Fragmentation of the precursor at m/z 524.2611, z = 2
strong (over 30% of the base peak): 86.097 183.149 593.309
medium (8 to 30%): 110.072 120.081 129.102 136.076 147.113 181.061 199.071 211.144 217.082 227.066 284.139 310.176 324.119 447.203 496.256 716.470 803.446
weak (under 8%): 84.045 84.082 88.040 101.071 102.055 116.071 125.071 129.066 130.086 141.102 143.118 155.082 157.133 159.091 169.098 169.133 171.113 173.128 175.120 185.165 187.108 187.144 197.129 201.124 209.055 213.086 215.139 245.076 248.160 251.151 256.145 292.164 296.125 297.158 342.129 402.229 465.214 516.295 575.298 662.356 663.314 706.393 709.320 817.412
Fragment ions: 147.113 = y1 +K; 310.176 = y2 +Y; 496.256 = y3 +W; 593.309 = y4 +P; 297.158 = y4^2+; 706.393 = y5 +I; 803.446 = y6 +P; 402.229 = y6^2+; 245.076 = b2 +ED; 342.129 = b3 +P; 129.102 = y1-H2O; 130.086 = y1-NH3; 292.164 = y2-H2O; 575.298 = y4-H2O; 227.066 = b2-H2O; 324.119 = b3-H2O; 102.055 = a1; 217.082 = a2; 183.149 = int. PI-CO; 211.144 = int. PI; 213.086 = int. DP; 256.145 = int. PW-CO; 284.139 = int. PW; 447.203 = int. PWY; 84.045 = imm. E-H2O; 84.082 = imm. K-NH3; 86.097 = imm. L/I; 88.040 = imm. D; 136.076 = imm. Y; 159.091 = imm. W
Assignment: EDPIPWYK (confidence 99%)
Modifications: none
Theoretical neutral mass: 1046.5073 Da
Explained intensity: 73%
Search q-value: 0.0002
From protein: Major facilitator superfamily (MFS) profile domain-containing protein (SMACR_09292, A0A8S9A3P3)
Position in protein: 22-29

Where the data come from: The origin of the sample is Sordaria macrospora. Mycelium grown 3 d in liquid BMM; anti-TagRFP-T immunoprecipitation on Protein G Dynabeads; SDS-PAGE, lanes cut into 4 pieces, tryptic in-gel digestion, C18 StageTips; nanoLC C18 94 min gradient, Q Exactive HF, top10 HCD DDA; MaxQuant LFQ. Recorded for this sample: material: mycelium; medium: biomalt maize medium (BMM), liquid; time: 3 days growth; extract: anti-TagRFP-T pulldown, in-gel tryptic digest. The protease here was trypsin. The experiment used Q Exactive HF as its mass spectrometer. Fragment m/z values are singly charged equivalents where a charge could be assigned, and as recorded otherwise.